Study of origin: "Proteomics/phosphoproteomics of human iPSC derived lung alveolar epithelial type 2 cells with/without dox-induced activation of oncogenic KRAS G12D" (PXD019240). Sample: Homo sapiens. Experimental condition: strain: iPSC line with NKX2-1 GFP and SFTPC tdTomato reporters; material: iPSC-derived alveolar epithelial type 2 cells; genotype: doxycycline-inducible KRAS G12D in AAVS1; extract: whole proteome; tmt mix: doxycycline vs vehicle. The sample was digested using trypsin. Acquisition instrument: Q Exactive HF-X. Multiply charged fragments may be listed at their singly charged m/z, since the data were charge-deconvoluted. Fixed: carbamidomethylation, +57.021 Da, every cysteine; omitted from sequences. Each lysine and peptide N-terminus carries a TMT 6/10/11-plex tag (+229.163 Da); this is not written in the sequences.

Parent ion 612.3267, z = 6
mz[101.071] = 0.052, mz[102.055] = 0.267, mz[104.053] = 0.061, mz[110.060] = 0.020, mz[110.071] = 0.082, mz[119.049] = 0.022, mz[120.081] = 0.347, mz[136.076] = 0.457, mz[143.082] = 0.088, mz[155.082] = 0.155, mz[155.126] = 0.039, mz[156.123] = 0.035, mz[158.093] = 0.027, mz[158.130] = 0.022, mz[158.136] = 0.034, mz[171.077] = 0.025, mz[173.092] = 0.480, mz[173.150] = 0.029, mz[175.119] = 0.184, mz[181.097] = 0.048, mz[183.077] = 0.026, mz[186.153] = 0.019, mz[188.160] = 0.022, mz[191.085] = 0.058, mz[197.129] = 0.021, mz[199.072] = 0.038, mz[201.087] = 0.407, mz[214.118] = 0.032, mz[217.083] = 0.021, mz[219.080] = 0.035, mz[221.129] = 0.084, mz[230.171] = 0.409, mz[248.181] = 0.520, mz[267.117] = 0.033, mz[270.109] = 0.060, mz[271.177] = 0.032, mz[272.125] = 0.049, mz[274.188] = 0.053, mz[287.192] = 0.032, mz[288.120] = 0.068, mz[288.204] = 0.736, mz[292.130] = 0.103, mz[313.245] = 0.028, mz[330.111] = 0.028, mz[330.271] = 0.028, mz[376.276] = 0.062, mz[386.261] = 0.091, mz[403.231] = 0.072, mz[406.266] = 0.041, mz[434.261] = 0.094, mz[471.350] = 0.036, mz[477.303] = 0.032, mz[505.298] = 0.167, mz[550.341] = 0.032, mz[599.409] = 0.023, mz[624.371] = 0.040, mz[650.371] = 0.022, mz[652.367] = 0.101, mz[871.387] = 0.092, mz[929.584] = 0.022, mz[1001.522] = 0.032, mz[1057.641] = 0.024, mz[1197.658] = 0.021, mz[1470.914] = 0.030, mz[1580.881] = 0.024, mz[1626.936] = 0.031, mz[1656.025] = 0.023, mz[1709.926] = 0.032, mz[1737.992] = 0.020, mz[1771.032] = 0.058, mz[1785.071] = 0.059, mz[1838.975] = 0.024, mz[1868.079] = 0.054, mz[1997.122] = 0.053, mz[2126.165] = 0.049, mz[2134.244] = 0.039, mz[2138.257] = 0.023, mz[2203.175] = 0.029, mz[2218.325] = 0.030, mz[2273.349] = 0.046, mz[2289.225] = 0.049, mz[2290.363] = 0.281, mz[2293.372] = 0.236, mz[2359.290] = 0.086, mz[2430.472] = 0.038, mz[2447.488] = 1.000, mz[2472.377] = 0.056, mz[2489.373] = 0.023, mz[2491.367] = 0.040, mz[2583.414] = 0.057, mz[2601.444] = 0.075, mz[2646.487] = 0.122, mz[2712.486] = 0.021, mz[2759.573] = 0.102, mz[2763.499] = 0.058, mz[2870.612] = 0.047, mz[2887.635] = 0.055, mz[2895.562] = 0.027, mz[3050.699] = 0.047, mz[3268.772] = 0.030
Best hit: AEAESMYQIKYEELQSLAGKHGDDLR
Estimated probability: 60%
Other candidates: none
Precursor neutral mass: 3667.917 Da
Annotated peaks:
101.071,Imm-Q
102.055,Imm-E
104.053,Imm-M
110.071,Imm-H
136.076,Imm-Y
158.093,y1-NH3
175.119,y1
230.171,whole tag
271.177,y2-NH3
288.204,y2
403.231,y3
1197.658,y9